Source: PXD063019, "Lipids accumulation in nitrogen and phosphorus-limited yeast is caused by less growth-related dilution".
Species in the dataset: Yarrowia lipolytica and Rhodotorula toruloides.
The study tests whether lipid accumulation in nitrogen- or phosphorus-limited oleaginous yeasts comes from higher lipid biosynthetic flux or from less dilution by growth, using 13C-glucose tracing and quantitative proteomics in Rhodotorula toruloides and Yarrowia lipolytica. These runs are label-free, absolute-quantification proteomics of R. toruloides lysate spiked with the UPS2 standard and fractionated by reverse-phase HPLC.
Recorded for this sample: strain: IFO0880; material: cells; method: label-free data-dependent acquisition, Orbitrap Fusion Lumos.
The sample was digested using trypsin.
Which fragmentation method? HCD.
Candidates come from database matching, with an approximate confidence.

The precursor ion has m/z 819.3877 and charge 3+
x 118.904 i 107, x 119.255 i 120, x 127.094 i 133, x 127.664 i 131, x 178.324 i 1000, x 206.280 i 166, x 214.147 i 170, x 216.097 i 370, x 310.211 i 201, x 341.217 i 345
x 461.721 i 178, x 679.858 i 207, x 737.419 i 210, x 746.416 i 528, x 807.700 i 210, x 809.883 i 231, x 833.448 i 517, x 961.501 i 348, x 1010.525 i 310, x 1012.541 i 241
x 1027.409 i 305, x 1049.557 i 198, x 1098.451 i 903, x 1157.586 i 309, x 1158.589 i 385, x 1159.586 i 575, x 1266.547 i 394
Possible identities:
- IEDDGSMHAAAPATQQSGAALVGMK (good)
Modified residues: none; Theoretical neutral mass: 2455.1472 Da; Protein match: BY PROTMAP: gi|472582150|gb|EMS19846.1| Phox-like domain-containing protein [Rhodosporidium toruloides NP11] gi|647399748|emb|CDR44739.1| RHTO0S09e08174g1_1 [Rhodosporidium toruloides] (FGENESH: predicted gene_11.6, A0A0K3CJ04); Observed mass: 2455.141 Da
Explained peaks: 746.42 y8, 833.45 y9, 961.50 y10, 679.86 y14++, 1027.41 b10, 1098.45 b11, 1266.55 b13, 216.10 internal SGA, 341.22 internal ALVG